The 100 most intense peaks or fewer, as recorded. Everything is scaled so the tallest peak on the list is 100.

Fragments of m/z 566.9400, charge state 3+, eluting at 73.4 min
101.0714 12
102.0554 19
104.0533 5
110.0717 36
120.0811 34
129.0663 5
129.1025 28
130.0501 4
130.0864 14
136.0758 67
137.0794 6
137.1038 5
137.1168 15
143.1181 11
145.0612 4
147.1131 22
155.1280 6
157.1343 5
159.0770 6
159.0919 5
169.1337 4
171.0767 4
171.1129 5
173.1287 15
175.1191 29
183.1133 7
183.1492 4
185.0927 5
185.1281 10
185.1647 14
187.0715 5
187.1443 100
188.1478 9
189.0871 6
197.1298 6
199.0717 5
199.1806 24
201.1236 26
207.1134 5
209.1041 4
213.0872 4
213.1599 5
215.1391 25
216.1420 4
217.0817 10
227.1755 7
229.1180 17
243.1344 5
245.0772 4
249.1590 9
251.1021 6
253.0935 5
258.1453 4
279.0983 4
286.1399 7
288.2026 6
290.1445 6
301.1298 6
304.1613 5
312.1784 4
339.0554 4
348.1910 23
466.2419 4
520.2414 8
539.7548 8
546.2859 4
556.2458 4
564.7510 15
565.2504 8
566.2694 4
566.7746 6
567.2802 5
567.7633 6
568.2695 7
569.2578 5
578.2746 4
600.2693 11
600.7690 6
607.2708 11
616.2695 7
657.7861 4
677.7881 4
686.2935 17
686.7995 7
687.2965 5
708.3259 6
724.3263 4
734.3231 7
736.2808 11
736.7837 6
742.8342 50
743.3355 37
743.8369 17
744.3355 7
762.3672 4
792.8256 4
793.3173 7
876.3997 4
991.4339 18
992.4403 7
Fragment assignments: 175.1191 [y1] | 304.1613 [y2] | 546.2859 [y4] | 762.3672 [y6] | 876.3997 [y7] | 991.4339 [y8] | 564.7510 [y9^2] | 600.2693 [y10^2] | 657.7861 [y11^2] | 686.2935 [y12^2] | 742.8342 [y13^2] | 215.1391 [b2] | 677.7881 [y12-NH3^2] | 734.3231 [y13-NH3^2] | 197.1298 [b2-H2O] | 187.1443 [a2] | 286.1399 [int(LGN(+0.98))] | 102.0554 [imm. E] | 110.0717 [imm. H] | 188.1478 [a2 isotope] | 216.1420 [b2 isotope] | 565.2504 [y9^2 isotope] | 600.7690 [y10^2 isotope] | 686.7995 [y12^2 isotope] | 687.2965 [y12^2 2nd isotope] | 743.3355 [y13^2 isotope] | 743.8369 [y13^2 2nd isotope] | 744.3355 [y13^2 3rd isotope] | 992.4403 [y8 isotope]
Candidate peptides:
1) TILGN(+0.98)AHDNSEELER (good)
Modified residues: deamidation on N5; Molecular formula: C69H111N21O29; Monoisotopic mass: 1697.7857 Da; Precursor mass error: +7.4 ppm; Explained intensity: 42%; Species: Homo sapiens; Observed mass: 1697.798 Da; Residues the ladder does not order: T1-I2, S10-E11, E12-L13

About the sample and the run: The origin of the sample is Homo sapiens. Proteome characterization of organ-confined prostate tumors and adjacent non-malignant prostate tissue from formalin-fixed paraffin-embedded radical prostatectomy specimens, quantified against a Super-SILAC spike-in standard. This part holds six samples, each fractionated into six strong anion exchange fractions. The sample: material: prostate tissue, FFPE radical prostatectomy; method: Super-SILAC spike-in standard, Q Exactive; extract: whole cell protein extract, FASP digest, SAX fractionation. The peptides result from digestion with trypsin. Fragmented by HCD.